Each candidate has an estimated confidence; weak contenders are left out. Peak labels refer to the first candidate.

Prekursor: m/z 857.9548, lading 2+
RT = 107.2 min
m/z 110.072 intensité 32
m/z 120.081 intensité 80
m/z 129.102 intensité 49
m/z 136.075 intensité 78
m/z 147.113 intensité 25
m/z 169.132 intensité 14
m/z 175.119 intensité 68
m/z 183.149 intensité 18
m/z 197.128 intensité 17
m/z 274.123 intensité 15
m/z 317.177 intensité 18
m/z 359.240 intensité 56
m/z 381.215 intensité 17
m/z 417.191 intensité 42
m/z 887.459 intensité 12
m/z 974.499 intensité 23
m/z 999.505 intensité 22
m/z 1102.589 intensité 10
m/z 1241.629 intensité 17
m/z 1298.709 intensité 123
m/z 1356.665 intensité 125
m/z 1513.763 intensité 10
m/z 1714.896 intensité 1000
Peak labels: 175.119 y1; 359.240 y3; 417.191 b3; 999.505 b8; 1102.589 y9; 1241.629 b10; 1298.709 y11; 1356.665 b11; 1714.896 parent
Call: MERPVC[+57.0215]LILEDLAR [90%]
Theoretical neutral mass: 1713.8906 Da
Precursor error: +2.6 ppm
From protein: Uncharacterized protein LOC408421 (408421, A0A7M7RBU2)
Species: Apis mellifera
Order not fixed by the main ion series: M1-R3, P4-V5, C6-I8, L9-E10, L12-A13

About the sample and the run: Species sampled: Apis mellifera. Nurse bee antennae homogenized in liquid nitrogen, urea/thiourea/CHAPS lysis, trypsin digestion, high pH reversed-phase fractionation into 7 fractions; nano-LC-MS/MS on Q Exactive HF with EASY-nLC 1200; label-free quantification in PEAKS. enzyme=trypsin.